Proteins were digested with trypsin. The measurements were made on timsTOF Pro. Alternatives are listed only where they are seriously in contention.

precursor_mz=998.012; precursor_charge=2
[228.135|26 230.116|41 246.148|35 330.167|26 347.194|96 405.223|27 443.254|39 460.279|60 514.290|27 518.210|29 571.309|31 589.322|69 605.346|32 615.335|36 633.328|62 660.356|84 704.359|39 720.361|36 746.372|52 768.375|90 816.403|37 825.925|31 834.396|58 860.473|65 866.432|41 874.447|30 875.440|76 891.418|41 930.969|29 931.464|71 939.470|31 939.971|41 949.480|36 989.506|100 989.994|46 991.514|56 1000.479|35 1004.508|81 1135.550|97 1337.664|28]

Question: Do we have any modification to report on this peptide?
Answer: No.

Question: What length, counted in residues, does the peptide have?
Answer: Length: 18 residues.

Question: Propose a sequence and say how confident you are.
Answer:
* LFDKESNGLMSLAELTQV, probability 0.99

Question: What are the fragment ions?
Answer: 246.15 -> y(2) | 347.19 -> y(3) | 460.28 -> y(4) | 589.32 -> y(5) | 660.36 -> y(6) | 860.47 -> y(8) | 991.51 -> y(9) | 633.33 -> b(5) | 720.36 -> b(6) | 834.40 -> b(7) | 891.42 -> b(8) | 1004.51 -> b(9) | 1135.55 -> b(10) | 768.38 -> b(14)++ | 875.44 -> b(16)++ | 939.47 -> b(17)++ | 228.14 -> y(2)-H2O | 330.17 -> y(3)-NH3 | 443.25 -> y(4)-NH3 | 571.31 -> y(5)-H2O | 866.43 -> b(16)-H2O++ | 930.97 -> b(17)-NH3++ | 989.51 -> precursor-NH3++ | 230.12 -> internal-TQ | 939.97 -> b(17)++ iso1

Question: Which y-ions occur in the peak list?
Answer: y2, y3, y4, y5, y6, y8 and y9.

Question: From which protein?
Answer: Myosin alkali light chain (B3G3Z5), residues 94 to 111; it is shared, with other genes numbering 5.